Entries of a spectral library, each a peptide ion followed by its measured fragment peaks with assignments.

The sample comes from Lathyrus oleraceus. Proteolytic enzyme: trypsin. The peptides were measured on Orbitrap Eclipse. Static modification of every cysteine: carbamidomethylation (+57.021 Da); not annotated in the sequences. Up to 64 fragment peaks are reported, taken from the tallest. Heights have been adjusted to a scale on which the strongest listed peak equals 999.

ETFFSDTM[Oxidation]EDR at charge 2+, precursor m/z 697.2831
120.081 999 Imm-F
129.102 59
136.076 46
140.071 97
147.113 57
158.081 28
158.093 38 y1-NH3
167.081 31
175.119 243 y1
185.092 138
195.077 149
199.108 44
203.103 98 a2
207.113 36 int(FS-CO)
213.087 234 b2-H2O
221.129 66
227.103 80
231.098 81 b2
235.108 31 int(FS)
267.149 212 int(FF-CO)
286.151 113
290.147 74 y2
295.144 46 int(FF)
314.148 84
342.145 89
360.156 194 b3-H2O
367.234 82
378.167 55 b3
395.229 133
399.235 28
419.190 48 y3
466.267 107
499.699 33 y8-H2O 2+
502.227 29 y4-CH4SO
508.705 33 y8 2+
560.232 35
566.224 59 y4
573.235 33 y9-H2O 2+
603.274 179 y5-CH4SO
631.809 44
640.312 42
640.814 206
667.273 248 y5
679.378 51
688.371 93
718.301 170 y6-CH4SO
764.290 33 y6-H2O
782.298 259 y6
787.322 49
805.332 607 y7-CH4SO
851.320 94 y7-H2O
869.330 838 y7
895.448 39
896.456 67
952.399 396 y8-CH4SO
966.506 31
967.488 37
998.389 57 y8-H2O
1016.397 423 y8
1053.516 46
1054.521 108
1099.467 194 y9-CH4SO
1163.466 141 y9
1183.562 64
Probability: 0.99

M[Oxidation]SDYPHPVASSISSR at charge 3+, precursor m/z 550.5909
110.071 110 Imm-H
120.081 30
129.102 57
130.086 19
136.075 153 Imm-Y
143.081 29
147.113 21
157.060 19
166.061 43
169.133 111 int(PV-CO)
171.076 21 b2-CH4SO
173.128 26 int(SI-CO)
175.119 51 y1
197.128 51 int(PV)
201.087 20
201.123 23 int(SI)
207.079 45 a2
207.124 117 int(PH-CO)
235.075 58 b2
235.119 246 int(PH)
268.165 22 int(PVA)
332.160 20 y3-NH3
342.144 21
348.120 31
349.183 165 y3
350.102 33 b3
375.682 31
376.114 28
398.183 40 int(YPH)
403.245 22
426.206 20
452.249 166 y9 2+
462.268 79 y4
511.773 79 y10-H2O 2+
520.779 134 y10 2+
529.260 30 parent-CH4SO 3+
544.918 28 parent-NH3 3+
569.304 139 y11 2+
582.231 41
600.240 20
610.224 49
636.332 187 y6
650.837 85 y12 2+
655.284 24
683.280 46 b6-CH4SO
689.359 25 y7-H2O
707.368 456 y7
708.356 119 y13 2+
713.351 24
719.286 20 a6
742.859 32 y14-H2O 2+
747.275 30 b6
747.853 38
751.867 130 y14 2+
756.858 145
806.436 156 y8
834.335 33
849.386 19
885.482 44 y9-H2O
886.469 21 y9-NH3
887.454 22
903.489 999 y9
1040.548 76 y10
1137.599 32 y11
Probability: 0.99

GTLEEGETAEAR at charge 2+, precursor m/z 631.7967
129.102 109
130.086 85
131.081 55 a2
141.066 46 b2-H2O
147.113 88
159.076 60 b2
169.061 42 int(EG-H2O)
175.119 89 y1
187.071 45 int(EG)
187.144 56 int(TL-CO)
197.092 94
203.103 34
213.087 35
215.103 33
215.139 141 int(TL)
218.150 52
226.155 57
240.134 44
241.081 32
243.134 208 int(LE)
246.156 211 y2
254.150 357 b3-H2O
268.129 74
270.109 44 int(GET-H2O)
283.104 46
288.120 45 int(GET)
294.147 41
300.192 73
332.237 33
372.177 39 int(LEE)
373.210 36 a4
375.199 78 y3
383.192 53 b4-H2O
398.131 85
399.143 54
401.203 66 b4
446.237 121 y4
512.234 35 b5-H2O
529.784 42
530.281 107
530.785 330
543.760 34 y10-H2O 2+
547.283 345 y5
570.226 37
600.813 42
634.301 37
669.292 59
670.296 76
676.327 163 y6
715.337 44 y7-H2O
716.311 32 b7
733.347 994 y7
734.297 65
844.381 134 y8-H2O
862.391 999 y8
920.397 44
955.409 34
963.506 49
973.423 154 y9-H2O
977.417 163
991.432 655 y9
1059.555 34
1060.557 63
1104.518 106 y10
Probability: 0.99